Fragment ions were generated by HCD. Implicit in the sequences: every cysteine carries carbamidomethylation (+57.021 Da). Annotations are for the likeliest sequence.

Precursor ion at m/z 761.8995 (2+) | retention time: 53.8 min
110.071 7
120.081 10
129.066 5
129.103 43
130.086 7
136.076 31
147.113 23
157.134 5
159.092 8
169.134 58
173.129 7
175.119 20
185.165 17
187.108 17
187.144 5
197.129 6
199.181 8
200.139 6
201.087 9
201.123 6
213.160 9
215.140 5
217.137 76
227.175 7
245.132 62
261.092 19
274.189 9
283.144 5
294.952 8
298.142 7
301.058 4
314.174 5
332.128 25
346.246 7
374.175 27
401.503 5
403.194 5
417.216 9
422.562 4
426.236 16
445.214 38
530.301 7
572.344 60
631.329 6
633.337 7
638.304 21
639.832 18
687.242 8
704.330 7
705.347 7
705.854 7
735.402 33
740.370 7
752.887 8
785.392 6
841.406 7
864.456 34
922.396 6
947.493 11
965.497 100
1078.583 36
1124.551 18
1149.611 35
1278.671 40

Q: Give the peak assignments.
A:
- 147.113: y1 +K
- 346.246: y3 +AK
- 572.344: y5 +PE
- 735.402: y6 +Y
- 864.456: y7 +E
- 965.497: y8 +T
- 1078.583: y9 +L
- 1149.611: y10 +A
- 1278.671: y11 +E
- 639.832: y11^2+
- 705.347: y12^2+ +M
- 245.132: b2 +LM
- 374.175: b3 +E
- 445.214: b4 +A
- 129.103: y1-H2O
- 130.086: y1-NH3
- 947.493: y8-H2O
- 631.329: y11-NH3^2+
- 217.137: a2
- 417.216: a4
- 752.887: precursor-H2O^2+
- 187.144: int(LT-CO)
- 197.129: int(LT-H2O)
- 200.139: int(AK)
- 201.087: int(EA)
- 215.140: int(LT)
- 261.092: int(ME)
- 298.142: int(PEA)
- 314.174: int(EAL)
- 332.128: int(MEA)
- 426.236: int(PEAK)
- 136.076: Imm-Y
- 705.854: y12^2+ isotope

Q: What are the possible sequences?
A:
1) LMEALTEYPEAKK 0.99

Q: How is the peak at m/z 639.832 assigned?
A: The ion y11^2+ accounts for m/z 639.832: the last 11 residues (EALTEYPEAKK), charge 2+.

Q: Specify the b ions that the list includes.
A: b2, b3 and b4.

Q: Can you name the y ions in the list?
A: y1, y3, y5, y6, y7, y8, y9, y10, y11 and y12.

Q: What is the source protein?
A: Cyclic nucleotide-gated channel alpha-3 (CNGA3, Q16281), residues 584 to 596.